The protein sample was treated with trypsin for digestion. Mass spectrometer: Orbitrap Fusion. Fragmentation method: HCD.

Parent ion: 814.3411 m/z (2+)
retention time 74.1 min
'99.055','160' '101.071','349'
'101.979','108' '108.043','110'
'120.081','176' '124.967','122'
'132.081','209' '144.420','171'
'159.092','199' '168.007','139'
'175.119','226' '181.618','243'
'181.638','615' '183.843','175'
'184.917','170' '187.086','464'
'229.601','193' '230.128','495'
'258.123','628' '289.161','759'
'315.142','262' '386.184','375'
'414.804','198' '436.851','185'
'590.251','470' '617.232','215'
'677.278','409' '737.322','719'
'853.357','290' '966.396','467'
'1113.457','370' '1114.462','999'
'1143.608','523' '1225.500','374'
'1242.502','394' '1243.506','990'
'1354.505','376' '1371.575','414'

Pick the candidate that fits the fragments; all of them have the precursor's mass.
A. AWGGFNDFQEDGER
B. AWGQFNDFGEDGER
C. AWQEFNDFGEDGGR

C = AWQEFNDFGEDGGR.

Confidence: very strong
Marked peaks: 175.12 is y1 +R | 289.16 is y3 +GG | 590.25 is y6 +GED | 737.32 is y7 +F | 966.40 is y9 +ND | 1113.46 is y10 +F | 1242.50 is y11 +E | 258.12 is b2 +AW | 386.18 is b3 +Q | 677.28 is y12-NH3^2+ | 230.13 is a2 | 315.14 is int. WQ | 101.07 is Imm-Q | 120.08 is Imm-F | 159.09 is Imm-W